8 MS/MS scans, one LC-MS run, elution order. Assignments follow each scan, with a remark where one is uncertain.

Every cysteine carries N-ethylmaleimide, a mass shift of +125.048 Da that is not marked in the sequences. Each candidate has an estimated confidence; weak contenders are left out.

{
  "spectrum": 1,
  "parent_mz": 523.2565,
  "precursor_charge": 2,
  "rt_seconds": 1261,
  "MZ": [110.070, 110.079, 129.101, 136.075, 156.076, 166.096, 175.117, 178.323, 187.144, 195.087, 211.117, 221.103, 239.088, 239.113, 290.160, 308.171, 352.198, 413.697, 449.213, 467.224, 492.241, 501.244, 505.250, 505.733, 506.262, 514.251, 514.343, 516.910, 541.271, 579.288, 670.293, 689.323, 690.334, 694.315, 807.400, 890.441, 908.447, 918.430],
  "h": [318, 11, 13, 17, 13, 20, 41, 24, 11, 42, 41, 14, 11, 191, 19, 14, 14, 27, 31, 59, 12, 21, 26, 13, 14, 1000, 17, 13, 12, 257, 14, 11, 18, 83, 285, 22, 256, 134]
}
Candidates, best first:
#1 HTLDGPSYR (confidence 99%)
Mass error: -0.4 ppm; Intensity explained: 84%; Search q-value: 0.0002
Labelled peaks: 175.117 is y1, 579.288 is y5, 694.315 is y6, 807.400 is y7, 908.447 is y8, 239.113 is b2, 352.198 is b3, 467.224 is b4, 890.441 is y8-H2O, 221.103 is b2-H2O, 449.213 is b4-H2O, 211.117 is a2, 514.251 is precursor-H2O++, 110.070 is Imm-H, 136.075 is Imm-Y

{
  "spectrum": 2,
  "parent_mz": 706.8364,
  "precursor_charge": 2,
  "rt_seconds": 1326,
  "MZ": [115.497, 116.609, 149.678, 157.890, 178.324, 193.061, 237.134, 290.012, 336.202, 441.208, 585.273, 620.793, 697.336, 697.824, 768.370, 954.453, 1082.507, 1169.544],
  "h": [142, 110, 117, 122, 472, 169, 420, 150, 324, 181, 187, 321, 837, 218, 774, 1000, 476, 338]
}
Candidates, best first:
#1 ATASGAWAGEGAHAR (confidence 90%)
Mass error: -0.7 ppm; Intensity explained: 68%; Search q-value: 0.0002
Labelled peaks: 697.336 is y7, 768.370 is y8, 954.453 is y9, 1082.507 is y11, 1169.544 is y12, 585.273 is y12++, 620.793 is y13++, 441.208 is b6-H2O, 697.824 is precursor-H2O++

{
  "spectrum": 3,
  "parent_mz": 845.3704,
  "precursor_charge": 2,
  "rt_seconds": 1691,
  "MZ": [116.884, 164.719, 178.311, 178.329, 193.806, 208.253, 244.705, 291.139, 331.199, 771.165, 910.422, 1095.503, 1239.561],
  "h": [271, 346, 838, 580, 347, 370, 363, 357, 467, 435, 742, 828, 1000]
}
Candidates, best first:
#1 ESSFGSGGAYAGSGGSPSK (confidence 60%)
#2 anything else (confidence 40%)
Labelled peaks: 331.199 is y3, 910.422 is y10, 1095.503 is y13, 1239.561 is y15

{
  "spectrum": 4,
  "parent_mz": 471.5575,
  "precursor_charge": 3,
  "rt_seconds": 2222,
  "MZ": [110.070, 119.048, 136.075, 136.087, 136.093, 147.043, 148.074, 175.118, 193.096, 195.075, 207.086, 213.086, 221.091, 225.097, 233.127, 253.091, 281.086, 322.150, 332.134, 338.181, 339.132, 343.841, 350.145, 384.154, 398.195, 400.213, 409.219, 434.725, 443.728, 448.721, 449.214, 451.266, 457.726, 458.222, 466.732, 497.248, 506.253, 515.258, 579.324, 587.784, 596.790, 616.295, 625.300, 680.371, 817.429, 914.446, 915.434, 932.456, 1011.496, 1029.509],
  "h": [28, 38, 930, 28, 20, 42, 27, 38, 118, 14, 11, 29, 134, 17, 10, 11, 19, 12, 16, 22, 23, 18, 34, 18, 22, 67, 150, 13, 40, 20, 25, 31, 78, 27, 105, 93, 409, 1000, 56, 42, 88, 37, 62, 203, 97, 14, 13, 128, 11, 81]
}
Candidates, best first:
#1 YGYPDHTQLYR (confidence 99%)
Mass error: -1.0 ppm; Intensity explained: 90%; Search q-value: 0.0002
Labelled peaks: 175.118 is y1, 338.181 is y2, 451.266 is y3, 579.324 is y4, 680.371 is y5, 817.429 is y6, 409.219 is y6++, 932.456 is y7, 466.732 is y7++, 1029.509 is y8, 515.258 is y8++, 343.841 is y8+++, 596.790 is y9++, 398.195 is y9+++, 625.300 is y10++, 221.091 is b2, 384.154 is b3, 400.213 is y6-H2O++, 914.446 is y7-H2O, 915.434 is y7-NH3, 457.726 is y7-H2O++, 458.222 is y7-NH3++, 1011.496 is y8-H2O, 506.253 is y8-H2O++, 587.784 is y9-H2O++, 616.295 is y10-H2O++, 193.096 is a2, 213.086 is internal-PD, 225.097 is internal-DH-CO, 253.091 is internal-DH, 350.145 is internal-PDH, 110.070 is Imm-H, 136.075 is Imm-Y

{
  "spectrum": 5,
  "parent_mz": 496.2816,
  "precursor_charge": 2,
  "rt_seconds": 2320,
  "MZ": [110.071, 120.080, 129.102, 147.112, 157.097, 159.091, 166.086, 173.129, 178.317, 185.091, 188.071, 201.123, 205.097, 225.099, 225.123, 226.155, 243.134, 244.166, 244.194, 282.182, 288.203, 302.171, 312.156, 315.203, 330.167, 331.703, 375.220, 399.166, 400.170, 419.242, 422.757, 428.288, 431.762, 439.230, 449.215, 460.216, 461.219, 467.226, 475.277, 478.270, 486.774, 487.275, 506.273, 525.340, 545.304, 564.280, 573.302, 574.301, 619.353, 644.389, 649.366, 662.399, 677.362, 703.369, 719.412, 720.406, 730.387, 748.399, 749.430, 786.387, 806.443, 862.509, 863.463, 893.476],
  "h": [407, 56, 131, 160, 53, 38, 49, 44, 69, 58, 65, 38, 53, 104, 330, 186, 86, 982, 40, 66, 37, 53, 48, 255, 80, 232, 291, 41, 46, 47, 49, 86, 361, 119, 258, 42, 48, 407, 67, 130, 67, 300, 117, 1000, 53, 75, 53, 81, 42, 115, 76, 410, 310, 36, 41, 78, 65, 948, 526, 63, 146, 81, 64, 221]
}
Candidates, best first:
#1 [Acetyl]-SLSHPLAPK (confidence 99%)
Mass error: -1.2 ppm; Intensity explained: 81%; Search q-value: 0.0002; From protein: tRNA intron endonuclease (FGENESH: predicted gene_3.200, A0A0K3CAJ4)
Labelled peaks: 147.112 is y1, 244.166 is y2, 315.203 is y3, 428.288 is y4, 525.340 is y5, 662.399 is y6, 331.703 is y6++, 749.430 is y7, 375.220 is y7++, 862.509 is y8, 431.762 is y8++, 243.134 is b2, 330.167 is b3, 467.226 is b4, 564.280 is b5, 677.362 is b6, 748.399 is b7, 129.102 is y1-H2O, 226.155 is y2-H2O, 422.757 is y8-H2O++, 225.123 is b2-H2O, 312.156 is b3-H2O, 449.215 is b4-H2O, 730.387 is b7-H2O, 302.171 is a3, 439.230 is a4, 649.366 is a6, 720.406 is a7, 487.275 is precursor-H2O++, 173.129 is internal-LS-CO, 201.123 is internal-LS, 225.099 is internal-SH, 282.182 is internal-PLA, 419.242 is internal-HPLA, 110.071 is Imm-H

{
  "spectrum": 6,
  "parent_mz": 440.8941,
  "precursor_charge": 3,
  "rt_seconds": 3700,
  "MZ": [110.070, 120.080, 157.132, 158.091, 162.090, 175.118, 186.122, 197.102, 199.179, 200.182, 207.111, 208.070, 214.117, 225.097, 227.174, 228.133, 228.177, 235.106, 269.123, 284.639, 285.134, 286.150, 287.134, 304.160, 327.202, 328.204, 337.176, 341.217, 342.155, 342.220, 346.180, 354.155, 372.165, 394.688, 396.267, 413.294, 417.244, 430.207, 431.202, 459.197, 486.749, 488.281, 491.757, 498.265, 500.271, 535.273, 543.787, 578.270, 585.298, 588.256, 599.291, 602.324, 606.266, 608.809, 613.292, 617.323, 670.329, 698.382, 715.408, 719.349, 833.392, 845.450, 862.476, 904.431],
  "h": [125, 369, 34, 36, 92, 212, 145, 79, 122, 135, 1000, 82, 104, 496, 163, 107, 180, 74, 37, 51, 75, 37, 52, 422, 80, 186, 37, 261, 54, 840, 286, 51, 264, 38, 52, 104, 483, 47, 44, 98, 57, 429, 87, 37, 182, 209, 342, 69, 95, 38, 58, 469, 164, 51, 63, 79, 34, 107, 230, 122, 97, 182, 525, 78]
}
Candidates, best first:
#1 SFSHFLNALER (confidence 99%)
Mass error: -1.3 ppm; Intensity explained: 69%; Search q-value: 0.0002
Labelled peaks: 175.118 is y1, 304.160 is y2, 417.244 is y3, 488.281 is y4, 602.324 is y5, 715.408 is y6, 862.476 is y7, 500.271 is y8++, 543.787 is y9++, 617.323 is y10++, 235.106 is b2, 459.197 is b4, 606.266 is b5, 719.349 is b6, 833.392 is b7, 904.431 is b8, 158.091 is y1-NH3, 286.150 is y2-H2O, 287.134 is y2-NH3, 585.298 is y5-NH3, 698.382 is y6-NH3, 845.450 is y7-NH3, 491.757 is y8-NH3++, 535.273 is y9-NH3++, 608.809 is y10-NH3++, 588.256 is b5-H2O, 207.111 is a2, 431.202 is a4, 578.270 is a5, 197.102 is internal-SH-CO, 225.097 is internal-SH, 228.133 is internal-LN, 285.134 is internal-HF, 354.155 is internal-FSH-H2O, 372.165 is internal-FSH, 110.070 is Imm-H, 120.080 is Imm-F

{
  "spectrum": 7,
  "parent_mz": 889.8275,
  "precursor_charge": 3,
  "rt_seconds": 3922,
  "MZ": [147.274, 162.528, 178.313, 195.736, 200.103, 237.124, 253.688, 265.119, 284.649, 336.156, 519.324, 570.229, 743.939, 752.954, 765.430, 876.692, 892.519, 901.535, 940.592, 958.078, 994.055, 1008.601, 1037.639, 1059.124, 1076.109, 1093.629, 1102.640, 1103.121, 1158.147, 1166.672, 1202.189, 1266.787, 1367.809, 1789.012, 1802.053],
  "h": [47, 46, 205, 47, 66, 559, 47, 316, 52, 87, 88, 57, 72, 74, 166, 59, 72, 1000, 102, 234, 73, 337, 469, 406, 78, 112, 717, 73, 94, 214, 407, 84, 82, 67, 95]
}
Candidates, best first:
#1 TYAQSTTIPSLHTTKPPGISALALAK (confidence 90%)
Mass error: -1.4 ppm; Intensity explained: 83%; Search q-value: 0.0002
Labelled peaks: 940.592 is y10, 1037.639 is y11, 519.324 is y11++, 1266.787 is y13, 752.954 is y15++, 1802.053 is y18, 901.535 is y18++, 958.078 is y19++, 1008.601 is y20++, 1059.124 is y21++, 1102.640 is y22++, 1166.672 is y23++, 1202.189 is y24++, 265.119 is b2, 336.156 is b3, 743.939 is y15-H2O++, 1093.629 is y22-H2O++, 1158.147 is y23-NH3++, 237.124 is a2, 200.103 is internal-AQ

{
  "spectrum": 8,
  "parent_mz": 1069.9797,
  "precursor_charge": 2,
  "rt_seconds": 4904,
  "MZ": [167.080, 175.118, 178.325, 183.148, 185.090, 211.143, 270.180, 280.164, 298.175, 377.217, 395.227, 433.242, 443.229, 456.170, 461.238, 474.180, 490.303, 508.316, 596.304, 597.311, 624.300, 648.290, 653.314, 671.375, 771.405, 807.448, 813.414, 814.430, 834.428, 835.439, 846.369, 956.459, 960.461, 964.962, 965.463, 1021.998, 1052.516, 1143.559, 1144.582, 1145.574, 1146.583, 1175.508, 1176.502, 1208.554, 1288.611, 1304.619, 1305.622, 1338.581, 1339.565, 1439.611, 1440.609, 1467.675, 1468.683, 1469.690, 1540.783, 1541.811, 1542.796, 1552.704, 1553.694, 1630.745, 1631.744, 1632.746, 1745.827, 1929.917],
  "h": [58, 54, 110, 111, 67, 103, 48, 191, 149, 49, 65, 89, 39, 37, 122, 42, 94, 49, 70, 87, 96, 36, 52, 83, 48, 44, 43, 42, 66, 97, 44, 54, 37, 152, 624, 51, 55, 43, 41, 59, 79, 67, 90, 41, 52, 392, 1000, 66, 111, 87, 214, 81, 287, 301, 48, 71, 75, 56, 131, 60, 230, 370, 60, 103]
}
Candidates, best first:
#1 ATADDILTYCLADQEESR (confidence 90%)
Mass error: -1.2 ppm; Intensity explained: 21%; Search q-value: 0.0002
Labelled peaks: 175.118 is y1, 648.290 is y5, 1175.508 is y9, 1338.581 is y10, 1439.611 is y11, 1552.704 is y12, 474.180 is b5, 1305.622 is b11, 456.170 is b5-H2O, 1176.502 is y9 M+1

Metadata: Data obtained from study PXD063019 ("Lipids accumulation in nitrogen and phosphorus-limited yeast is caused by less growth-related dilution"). The study covers Yarrowia lipolytica and Rhodotorula toruloides. Recorded for this sample: strain: IFO0880; material: cells; method: label-free data-dependent acquisition, Orbitrap Fusion Lumos. Proteolytic enzyme: trypsin. Fragmentation by HCD.